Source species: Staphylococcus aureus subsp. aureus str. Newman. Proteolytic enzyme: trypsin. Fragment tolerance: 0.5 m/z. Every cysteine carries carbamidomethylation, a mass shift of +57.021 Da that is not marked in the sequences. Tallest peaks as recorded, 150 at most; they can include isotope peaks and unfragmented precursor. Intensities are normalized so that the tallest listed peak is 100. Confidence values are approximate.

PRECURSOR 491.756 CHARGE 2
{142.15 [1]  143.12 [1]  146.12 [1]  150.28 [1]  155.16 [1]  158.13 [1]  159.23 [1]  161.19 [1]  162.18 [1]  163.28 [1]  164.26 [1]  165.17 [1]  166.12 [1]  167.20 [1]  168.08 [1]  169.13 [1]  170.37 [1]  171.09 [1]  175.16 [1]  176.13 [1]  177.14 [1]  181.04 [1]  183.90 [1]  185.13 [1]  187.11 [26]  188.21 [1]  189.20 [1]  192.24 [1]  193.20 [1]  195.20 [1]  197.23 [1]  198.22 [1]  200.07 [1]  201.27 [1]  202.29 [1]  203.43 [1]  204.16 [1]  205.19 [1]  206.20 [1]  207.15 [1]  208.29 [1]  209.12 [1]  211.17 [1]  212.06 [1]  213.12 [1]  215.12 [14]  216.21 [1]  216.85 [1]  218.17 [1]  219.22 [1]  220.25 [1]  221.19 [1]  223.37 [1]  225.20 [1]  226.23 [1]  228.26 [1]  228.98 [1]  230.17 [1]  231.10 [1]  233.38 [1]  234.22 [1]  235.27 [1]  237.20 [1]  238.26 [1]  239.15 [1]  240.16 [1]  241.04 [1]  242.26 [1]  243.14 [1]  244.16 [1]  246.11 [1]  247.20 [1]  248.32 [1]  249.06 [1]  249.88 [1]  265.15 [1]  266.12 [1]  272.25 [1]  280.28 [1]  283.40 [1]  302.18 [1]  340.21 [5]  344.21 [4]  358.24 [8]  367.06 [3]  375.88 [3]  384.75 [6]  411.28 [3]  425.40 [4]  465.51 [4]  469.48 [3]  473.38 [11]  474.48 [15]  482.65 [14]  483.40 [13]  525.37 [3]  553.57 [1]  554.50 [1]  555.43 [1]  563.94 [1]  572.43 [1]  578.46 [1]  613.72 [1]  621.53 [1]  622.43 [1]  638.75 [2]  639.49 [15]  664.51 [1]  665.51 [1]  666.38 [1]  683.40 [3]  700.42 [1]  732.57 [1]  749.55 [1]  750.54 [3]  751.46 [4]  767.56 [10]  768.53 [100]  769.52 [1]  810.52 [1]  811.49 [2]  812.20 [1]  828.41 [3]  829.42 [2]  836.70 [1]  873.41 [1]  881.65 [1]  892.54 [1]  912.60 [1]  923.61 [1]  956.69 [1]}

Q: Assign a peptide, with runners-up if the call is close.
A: TIENNQQK(+8) (99%)

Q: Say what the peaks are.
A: 187.11 a2 | 215.12 b2 | 344.21 b3 | 375.88 y6-H2O^2 | 384.75 y6^2 | 411.28 y3 | 482.65 parent-H2O^2 | 525.37 y4 | 639.49 y5 | 683.40 b6-NH3 | 750.54 y6-H2O | 751.46 y6-NH3 | 768.53 y6 | 769.52 y6+i | 828.41 b7 | 829.42 b7+i

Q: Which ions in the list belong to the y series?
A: y3, y4, y5 and y6.

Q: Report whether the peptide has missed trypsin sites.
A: Count: 0.